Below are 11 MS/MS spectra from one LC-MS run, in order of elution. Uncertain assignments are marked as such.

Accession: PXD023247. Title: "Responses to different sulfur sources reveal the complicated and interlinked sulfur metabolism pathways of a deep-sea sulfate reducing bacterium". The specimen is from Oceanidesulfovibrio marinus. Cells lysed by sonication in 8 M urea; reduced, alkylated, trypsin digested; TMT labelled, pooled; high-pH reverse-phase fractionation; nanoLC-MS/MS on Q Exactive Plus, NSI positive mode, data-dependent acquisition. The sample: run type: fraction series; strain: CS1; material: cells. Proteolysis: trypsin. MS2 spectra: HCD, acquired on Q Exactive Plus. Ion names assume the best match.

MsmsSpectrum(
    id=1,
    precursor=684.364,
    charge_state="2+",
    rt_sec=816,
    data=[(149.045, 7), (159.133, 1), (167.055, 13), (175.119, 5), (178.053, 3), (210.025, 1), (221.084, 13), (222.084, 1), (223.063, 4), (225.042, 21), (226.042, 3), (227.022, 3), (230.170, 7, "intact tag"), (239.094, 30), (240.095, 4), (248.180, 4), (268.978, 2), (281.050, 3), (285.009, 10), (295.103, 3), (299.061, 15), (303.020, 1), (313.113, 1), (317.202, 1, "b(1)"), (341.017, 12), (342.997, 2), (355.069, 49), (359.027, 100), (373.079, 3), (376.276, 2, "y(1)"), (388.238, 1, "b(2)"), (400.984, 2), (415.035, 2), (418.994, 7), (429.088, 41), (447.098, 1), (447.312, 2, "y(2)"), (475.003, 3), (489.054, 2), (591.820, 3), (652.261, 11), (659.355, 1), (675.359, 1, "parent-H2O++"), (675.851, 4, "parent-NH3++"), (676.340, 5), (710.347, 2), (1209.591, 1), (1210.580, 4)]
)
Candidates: {"[TMT6plex]-SAC[Carbamidomethyl]QNMAK[TMT6plex]": "medium"}

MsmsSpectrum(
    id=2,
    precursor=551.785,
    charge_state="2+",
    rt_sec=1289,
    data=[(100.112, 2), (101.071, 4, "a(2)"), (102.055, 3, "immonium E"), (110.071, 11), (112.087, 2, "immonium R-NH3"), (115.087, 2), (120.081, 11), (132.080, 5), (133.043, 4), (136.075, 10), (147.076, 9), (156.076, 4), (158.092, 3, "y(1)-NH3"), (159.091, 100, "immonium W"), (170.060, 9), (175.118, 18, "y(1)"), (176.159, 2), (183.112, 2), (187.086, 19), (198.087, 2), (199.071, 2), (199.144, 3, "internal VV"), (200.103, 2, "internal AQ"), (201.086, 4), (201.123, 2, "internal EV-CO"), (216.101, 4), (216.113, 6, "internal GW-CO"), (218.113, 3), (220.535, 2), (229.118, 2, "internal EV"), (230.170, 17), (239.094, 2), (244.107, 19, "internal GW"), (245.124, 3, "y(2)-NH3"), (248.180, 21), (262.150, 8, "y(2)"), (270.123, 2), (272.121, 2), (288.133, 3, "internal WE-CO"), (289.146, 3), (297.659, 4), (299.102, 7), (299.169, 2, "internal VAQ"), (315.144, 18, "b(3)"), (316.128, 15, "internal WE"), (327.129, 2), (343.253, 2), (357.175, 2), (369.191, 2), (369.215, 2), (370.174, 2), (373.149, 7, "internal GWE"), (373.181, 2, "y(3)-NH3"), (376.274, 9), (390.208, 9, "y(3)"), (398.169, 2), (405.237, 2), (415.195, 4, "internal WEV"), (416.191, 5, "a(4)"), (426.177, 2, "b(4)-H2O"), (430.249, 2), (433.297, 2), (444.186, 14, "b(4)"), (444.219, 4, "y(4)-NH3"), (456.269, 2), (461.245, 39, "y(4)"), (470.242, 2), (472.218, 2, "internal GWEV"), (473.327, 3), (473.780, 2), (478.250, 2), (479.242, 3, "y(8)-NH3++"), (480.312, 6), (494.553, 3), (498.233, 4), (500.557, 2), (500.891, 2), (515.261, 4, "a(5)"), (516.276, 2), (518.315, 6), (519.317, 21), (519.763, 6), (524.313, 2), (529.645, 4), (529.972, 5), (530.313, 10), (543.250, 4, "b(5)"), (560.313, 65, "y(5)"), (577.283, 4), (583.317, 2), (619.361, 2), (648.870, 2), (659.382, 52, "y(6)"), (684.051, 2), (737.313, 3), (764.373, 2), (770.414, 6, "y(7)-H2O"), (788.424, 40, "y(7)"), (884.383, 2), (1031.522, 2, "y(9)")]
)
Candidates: {"AGWEVVAQSR": "high"}

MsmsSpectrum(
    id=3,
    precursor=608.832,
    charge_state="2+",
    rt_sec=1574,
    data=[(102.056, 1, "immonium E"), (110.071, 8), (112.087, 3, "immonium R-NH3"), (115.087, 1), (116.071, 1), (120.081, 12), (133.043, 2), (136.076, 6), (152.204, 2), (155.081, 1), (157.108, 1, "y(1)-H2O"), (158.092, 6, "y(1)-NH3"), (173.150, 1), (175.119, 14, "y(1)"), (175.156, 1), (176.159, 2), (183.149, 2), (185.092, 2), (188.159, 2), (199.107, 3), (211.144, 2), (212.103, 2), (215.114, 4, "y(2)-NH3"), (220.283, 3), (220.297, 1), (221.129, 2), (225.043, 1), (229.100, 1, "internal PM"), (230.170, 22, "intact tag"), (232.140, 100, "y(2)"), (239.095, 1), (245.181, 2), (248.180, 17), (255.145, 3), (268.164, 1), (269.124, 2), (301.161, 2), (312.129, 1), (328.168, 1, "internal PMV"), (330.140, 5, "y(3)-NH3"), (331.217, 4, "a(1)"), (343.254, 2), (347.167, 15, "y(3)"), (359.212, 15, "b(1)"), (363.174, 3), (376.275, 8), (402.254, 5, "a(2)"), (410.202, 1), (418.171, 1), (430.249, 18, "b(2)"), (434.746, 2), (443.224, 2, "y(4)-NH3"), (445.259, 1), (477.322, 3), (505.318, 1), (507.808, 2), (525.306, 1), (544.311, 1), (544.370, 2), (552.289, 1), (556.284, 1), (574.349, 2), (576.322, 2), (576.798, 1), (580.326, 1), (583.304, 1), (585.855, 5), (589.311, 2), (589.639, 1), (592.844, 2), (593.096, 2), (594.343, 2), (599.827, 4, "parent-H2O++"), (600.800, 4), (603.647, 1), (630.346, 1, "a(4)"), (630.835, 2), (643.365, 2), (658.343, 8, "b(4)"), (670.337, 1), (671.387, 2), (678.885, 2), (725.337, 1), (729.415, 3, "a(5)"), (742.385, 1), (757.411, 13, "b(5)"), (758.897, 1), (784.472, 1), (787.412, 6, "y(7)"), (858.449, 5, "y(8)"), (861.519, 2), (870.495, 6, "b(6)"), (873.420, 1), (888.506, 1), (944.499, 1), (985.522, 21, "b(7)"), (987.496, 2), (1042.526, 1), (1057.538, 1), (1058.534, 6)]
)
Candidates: {"[TMT6plex]-EAPMVIN[Deamidated]GR": "high"}

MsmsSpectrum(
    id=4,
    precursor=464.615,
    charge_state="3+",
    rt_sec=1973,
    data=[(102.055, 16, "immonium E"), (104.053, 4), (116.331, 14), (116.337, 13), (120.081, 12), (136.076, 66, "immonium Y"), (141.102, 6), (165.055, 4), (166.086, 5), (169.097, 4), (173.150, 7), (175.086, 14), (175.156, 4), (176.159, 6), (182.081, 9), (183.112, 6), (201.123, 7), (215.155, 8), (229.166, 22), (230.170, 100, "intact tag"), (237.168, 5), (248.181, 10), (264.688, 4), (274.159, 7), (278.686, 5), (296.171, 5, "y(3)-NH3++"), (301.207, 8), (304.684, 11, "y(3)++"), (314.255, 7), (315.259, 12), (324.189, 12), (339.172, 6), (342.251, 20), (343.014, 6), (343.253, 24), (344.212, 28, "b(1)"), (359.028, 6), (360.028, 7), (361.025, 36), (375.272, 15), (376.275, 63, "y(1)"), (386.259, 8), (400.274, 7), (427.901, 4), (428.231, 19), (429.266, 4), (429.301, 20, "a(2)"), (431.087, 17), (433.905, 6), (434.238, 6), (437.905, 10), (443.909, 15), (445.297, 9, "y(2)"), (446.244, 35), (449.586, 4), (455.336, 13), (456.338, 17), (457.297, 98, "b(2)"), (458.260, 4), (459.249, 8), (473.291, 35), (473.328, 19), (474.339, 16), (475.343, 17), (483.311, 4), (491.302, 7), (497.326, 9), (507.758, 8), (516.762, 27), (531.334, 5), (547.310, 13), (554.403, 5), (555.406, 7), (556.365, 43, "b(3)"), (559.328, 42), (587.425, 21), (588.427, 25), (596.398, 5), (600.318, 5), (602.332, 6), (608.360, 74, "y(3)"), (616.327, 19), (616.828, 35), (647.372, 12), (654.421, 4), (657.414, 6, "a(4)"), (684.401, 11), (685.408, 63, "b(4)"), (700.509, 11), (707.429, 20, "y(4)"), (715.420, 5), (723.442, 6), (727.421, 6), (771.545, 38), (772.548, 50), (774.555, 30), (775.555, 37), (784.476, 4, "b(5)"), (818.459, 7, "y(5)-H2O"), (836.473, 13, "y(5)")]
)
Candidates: {"[TMT6plex]-NIVEVYS[Dehydrated]K[TMT6plex]": "fairly high"}

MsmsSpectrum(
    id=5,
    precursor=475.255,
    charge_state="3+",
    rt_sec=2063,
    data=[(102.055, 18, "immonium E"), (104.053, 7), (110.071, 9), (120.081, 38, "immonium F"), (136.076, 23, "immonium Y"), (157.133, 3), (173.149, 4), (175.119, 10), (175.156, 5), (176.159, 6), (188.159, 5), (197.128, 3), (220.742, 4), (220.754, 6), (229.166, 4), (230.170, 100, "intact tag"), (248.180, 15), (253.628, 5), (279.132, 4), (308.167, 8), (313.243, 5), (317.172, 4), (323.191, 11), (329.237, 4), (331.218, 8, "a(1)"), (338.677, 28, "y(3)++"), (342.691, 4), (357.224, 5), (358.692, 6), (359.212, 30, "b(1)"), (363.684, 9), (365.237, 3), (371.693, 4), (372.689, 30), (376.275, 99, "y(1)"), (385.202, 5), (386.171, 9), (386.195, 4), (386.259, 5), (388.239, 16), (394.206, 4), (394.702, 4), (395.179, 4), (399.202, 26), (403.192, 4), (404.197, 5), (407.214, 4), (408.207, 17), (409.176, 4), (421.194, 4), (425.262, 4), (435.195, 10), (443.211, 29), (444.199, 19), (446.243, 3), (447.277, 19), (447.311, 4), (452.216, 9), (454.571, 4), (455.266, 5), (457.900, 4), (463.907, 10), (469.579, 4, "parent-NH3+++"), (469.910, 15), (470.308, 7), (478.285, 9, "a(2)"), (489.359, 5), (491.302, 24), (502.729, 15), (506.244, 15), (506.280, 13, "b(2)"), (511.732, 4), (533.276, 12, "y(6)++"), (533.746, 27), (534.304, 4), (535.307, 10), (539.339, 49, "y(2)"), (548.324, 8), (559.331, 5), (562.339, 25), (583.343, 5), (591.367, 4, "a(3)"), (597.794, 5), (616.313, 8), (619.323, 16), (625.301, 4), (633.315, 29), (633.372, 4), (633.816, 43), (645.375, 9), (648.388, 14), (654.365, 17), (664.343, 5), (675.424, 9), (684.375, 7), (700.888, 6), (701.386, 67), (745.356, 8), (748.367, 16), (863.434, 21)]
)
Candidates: {"[TMT6plex]-EFIEDYK[TMT6plex], carrying a sodium ion in place of a proton (+21.982 Da) at an undetermined site": "fairly high"}

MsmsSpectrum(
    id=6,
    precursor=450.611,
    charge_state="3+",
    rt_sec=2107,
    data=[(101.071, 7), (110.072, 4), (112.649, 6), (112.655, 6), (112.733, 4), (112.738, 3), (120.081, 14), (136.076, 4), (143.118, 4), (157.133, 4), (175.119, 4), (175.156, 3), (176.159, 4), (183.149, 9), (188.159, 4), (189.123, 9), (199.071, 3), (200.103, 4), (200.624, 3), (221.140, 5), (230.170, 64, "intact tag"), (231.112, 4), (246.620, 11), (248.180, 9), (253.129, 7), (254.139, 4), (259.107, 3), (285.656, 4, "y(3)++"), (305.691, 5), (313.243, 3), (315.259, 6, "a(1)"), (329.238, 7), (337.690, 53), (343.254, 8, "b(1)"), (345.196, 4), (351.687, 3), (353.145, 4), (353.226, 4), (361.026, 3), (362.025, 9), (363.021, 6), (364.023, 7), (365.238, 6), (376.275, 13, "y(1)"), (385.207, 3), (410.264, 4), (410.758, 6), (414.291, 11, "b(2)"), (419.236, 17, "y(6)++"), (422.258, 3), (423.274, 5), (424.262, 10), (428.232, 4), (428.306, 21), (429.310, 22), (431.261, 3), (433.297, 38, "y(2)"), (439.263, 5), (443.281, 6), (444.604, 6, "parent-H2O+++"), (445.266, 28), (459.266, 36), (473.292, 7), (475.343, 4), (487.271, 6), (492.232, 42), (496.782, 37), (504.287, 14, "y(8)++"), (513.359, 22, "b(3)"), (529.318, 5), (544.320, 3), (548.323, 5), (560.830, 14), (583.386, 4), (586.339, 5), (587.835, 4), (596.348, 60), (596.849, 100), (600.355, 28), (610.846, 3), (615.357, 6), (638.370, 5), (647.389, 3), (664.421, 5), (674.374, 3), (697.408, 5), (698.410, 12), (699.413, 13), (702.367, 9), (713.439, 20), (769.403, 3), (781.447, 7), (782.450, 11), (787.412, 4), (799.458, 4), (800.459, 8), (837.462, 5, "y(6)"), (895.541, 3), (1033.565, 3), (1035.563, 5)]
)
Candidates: {"[TMT6plex]-IAVPVADGK[TMT6plex] + a sodium ion in place of a proton (+21.982 Da) (site open)": "low"}

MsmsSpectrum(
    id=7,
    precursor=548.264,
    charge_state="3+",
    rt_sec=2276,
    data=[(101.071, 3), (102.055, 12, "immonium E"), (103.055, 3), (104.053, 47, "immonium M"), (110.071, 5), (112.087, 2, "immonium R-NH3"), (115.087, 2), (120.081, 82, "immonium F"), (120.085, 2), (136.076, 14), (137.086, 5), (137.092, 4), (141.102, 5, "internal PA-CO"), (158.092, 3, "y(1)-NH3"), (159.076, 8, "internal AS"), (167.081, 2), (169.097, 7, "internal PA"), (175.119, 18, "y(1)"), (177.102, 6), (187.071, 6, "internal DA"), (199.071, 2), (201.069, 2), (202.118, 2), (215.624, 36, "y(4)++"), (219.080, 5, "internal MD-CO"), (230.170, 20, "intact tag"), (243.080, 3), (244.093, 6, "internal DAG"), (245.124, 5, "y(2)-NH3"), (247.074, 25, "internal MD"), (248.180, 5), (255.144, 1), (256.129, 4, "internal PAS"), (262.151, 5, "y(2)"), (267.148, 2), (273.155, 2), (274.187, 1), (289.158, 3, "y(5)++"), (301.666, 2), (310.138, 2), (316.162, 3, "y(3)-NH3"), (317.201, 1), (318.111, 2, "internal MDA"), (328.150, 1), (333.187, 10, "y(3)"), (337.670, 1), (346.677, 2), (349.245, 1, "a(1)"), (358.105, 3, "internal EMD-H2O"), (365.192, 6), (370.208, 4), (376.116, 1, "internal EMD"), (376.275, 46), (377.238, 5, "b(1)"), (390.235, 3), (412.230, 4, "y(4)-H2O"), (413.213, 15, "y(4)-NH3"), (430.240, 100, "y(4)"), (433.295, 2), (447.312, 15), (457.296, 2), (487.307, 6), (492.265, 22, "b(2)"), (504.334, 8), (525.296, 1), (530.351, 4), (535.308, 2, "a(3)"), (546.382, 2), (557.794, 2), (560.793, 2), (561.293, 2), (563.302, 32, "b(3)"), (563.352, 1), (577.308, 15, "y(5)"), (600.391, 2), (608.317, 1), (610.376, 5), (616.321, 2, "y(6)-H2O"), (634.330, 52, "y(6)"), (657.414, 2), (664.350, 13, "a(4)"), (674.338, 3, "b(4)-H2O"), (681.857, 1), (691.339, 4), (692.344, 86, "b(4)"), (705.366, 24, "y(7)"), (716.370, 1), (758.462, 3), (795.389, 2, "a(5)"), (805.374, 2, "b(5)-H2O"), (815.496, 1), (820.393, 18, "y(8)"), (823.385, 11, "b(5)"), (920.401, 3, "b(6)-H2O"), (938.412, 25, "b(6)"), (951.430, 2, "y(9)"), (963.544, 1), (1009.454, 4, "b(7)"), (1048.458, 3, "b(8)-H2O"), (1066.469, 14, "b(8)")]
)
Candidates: {"[TMT6plex]-FDAEMDAGFPASR": "high"}

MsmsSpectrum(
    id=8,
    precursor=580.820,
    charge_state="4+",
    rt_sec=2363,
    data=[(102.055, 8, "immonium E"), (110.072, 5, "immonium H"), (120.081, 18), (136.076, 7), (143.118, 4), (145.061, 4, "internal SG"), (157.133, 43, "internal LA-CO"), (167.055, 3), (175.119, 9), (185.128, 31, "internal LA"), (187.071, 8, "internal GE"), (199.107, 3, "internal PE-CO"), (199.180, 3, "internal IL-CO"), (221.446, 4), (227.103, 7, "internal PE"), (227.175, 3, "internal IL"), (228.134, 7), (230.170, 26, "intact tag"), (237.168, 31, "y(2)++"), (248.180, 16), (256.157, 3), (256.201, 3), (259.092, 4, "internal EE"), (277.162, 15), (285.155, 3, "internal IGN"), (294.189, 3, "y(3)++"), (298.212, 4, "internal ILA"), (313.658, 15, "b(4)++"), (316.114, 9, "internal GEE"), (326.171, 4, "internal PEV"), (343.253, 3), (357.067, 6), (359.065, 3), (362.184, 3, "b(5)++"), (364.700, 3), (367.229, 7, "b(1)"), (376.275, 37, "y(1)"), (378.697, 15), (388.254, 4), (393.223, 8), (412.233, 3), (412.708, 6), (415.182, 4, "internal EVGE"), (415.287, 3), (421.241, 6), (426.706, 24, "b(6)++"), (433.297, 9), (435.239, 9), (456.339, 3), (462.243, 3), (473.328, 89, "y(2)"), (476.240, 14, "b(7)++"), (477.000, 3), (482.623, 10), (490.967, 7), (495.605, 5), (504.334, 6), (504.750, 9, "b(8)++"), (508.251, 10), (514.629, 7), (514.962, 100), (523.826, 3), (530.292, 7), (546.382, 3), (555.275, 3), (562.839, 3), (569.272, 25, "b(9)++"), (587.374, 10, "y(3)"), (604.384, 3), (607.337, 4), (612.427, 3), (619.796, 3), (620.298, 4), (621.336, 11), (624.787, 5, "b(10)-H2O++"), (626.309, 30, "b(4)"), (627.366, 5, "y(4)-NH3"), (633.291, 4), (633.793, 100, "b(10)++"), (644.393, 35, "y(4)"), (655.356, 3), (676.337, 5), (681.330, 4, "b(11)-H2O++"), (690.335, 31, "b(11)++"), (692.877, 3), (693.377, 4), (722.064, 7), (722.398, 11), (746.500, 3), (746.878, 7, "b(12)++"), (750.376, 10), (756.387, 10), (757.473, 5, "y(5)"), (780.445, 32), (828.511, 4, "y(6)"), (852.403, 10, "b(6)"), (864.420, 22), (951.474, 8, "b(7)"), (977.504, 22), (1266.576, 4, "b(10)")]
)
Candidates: {"[TMT6plex]-HSGDPEVGEEILAIGNPK[TMT6plex]": "high"}

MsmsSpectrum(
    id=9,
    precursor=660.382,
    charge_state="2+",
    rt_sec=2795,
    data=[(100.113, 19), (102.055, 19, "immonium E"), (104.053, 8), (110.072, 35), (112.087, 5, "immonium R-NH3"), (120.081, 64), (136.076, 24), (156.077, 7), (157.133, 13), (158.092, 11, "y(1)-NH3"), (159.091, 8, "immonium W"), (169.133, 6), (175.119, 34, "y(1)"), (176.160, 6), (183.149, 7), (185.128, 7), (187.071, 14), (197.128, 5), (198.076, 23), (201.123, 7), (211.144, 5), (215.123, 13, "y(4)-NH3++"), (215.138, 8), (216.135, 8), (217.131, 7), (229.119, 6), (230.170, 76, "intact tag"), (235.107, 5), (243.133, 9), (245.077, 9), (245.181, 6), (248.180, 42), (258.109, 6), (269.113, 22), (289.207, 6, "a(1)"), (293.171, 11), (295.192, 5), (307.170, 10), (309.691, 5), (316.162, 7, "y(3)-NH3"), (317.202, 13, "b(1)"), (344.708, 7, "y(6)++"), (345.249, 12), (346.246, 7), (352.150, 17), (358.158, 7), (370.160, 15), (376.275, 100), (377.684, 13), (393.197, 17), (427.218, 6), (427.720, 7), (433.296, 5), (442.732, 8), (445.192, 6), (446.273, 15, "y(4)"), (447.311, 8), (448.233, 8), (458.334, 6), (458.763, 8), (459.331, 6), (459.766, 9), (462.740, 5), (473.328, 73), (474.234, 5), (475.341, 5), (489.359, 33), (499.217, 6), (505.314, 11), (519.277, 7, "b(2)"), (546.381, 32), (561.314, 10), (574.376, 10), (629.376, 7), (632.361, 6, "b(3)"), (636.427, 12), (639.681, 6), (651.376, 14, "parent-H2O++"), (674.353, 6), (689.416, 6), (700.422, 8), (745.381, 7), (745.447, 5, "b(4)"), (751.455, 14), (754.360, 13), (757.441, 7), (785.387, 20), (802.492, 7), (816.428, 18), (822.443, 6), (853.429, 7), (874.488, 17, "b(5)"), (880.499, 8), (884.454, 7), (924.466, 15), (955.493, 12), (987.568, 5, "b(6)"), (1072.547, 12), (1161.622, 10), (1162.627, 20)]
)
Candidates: {"[TMT6plex]-SW[Oxidation]LLELTGR": "low"}

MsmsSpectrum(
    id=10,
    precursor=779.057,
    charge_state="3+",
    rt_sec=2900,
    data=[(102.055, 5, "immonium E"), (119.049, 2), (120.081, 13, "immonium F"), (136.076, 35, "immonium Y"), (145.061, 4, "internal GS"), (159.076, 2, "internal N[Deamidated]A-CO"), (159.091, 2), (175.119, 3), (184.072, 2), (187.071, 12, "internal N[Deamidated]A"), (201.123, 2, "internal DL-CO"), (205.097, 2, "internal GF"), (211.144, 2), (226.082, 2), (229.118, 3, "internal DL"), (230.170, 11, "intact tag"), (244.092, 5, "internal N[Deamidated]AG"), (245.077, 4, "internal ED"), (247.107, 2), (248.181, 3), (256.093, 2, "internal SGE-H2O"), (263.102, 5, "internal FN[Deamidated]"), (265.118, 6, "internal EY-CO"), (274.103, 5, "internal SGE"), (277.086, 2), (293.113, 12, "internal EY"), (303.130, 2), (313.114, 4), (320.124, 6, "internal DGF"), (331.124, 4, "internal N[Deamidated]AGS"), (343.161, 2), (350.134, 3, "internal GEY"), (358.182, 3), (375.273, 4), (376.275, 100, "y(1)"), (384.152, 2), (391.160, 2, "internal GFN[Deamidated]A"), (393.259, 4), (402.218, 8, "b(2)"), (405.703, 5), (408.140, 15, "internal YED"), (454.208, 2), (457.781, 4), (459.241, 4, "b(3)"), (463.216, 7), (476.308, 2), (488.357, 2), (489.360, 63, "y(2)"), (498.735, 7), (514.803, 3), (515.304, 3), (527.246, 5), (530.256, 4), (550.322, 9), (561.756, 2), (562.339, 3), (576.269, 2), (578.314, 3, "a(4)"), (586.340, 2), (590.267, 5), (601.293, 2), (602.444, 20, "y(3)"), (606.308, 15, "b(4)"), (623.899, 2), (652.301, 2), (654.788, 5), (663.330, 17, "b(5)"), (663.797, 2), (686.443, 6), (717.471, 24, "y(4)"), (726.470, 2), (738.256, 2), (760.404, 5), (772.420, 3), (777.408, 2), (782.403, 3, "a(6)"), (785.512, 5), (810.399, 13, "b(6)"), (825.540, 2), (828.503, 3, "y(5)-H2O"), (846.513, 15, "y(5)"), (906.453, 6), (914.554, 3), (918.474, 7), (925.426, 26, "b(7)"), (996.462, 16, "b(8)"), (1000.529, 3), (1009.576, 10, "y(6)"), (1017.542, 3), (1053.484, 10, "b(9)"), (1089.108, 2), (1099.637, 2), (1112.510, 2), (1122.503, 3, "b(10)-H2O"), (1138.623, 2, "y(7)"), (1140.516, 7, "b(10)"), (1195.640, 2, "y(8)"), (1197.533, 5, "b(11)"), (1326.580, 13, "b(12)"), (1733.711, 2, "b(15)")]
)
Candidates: {"[TMT6plex]-GDGFGFN[Deamidated]AGSGEYEDLIK[TMT6plex]": "high"}

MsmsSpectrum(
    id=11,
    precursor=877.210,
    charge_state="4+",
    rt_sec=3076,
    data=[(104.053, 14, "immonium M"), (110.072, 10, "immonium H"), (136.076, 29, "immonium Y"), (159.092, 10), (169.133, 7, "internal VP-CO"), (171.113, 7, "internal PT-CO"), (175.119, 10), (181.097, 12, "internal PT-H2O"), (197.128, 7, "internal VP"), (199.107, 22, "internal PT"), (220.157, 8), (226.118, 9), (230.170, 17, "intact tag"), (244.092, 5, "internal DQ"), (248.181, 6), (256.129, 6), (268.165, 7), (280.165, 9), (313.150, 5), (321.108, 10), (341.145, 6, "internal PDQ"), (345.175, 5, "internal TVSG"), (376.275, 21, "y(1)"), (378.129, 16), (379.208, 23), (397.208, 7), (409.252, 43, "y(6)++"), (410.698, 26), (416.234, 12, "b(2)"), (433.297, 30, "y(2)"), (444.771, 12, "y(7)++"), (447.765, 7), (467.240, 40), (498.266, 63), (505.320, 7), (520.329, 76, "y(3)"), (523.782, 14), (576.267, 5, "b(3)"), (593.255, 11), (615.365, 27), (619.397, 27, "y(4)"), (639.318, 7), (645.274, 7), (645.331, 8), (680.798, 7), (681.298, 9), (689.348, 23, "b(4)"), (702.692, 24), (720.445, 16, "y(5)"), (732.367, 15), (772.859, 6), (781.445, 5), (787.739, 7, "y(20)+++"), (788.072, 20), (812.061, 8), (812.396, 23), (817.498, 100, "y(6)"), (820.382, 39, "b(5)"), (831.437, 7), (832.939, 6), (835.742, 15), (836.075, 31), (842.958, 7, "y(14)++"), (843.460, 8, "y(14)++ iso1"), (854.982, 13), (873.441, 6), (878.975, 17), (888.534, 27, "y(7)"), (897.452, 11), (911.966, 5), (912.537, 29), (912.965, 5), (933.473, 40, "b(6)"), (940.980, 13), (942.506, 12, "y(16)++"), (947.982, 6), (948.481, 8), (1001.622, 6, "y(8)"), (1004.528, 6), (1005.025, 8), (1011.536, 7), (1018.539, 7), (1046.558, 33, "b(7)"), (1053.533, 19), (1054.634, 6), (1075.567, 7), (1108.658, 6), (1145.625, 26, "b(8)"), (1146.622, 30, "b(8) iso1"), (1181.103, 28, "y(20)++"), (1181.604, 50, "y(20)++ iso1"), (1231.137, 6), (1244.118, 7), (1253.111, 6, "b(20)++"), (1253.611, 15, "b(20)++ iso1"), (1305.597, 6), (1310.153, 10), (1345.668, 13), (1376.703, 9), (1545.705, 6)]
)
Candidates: {"[TMT6plex]-ADC[Carbamidomethyl]IMILVPDQHQAAIYNEAIAPTVSGK[TMT6plex] and a sodium ion in place of a proton (+21.982 Da), position not fixed by the fragments": "fairly high"}